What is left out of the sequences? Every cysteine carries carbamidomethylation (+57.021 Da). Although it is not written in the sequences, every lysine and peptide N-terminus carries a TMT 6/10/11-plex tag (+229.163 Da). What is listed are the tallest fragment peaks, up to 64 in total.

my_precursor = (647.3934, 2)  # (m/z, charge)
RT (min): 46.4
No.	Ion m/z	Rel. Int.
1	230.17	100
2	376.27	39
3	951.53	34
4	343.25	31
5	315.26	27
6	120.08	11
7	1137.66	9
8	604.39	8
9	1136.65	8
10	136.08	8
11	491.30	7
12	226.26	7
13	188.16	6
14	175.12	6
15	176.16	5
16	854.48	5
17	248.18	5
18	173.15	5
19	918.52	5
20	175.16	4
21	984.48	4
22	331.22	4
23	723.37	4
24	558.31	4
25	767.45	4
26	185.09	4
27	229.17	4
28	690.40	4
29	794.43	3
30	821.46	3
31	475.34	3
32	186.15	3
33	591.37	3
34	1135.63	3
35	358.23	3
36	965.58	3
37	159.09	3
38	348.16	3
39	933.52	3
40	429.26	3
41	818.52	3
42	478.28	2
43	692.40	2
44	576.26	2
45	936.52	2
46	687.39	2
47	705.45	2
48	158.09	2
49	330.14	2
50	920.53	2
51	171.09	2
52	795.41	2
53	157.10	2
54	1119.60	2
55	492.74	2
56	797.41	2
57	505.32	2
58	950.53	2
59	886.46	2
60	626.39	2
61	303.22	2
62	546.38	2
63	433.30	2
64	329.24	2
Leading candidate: LPSYLDK
Match confidence: weak, 50%
Alternatives: IPSYLDK, weak, 50%
Measured neutral mass: 1292.772 Da
Identified fragments for the first candidate:
- y1, 376.27
- y2, 491.30
- y3, 604.39
- y4, 767.45
- y5, 854.48
- y6, 951.53
- b1, 343.25
- b4, 690.40
- b6, 918.52
- y6-H2O, 933.52
- a1, 315.26
- int. PSY-H2O, 330.14
- int. PSY, 348.16
- Imm-Y, 136.08
- whole tag, 230.17

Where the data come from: Taxonomy: Homo sapiens. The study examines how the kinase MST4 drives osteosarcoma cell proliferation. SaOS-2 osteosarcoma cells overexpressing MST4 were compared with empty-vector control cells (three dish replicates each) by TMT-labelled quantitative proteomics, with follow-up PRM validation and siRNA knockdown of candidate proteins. Sample details: strain: SaOS-2; material: osteosarcoma cells; tmt mix: MST4 overexpression and empty vector control, three replicates each. Peptides were produced with trypsin as the protease. The instrument in this experiment was Orbitrap Fusion; ions were fragmented by HCD.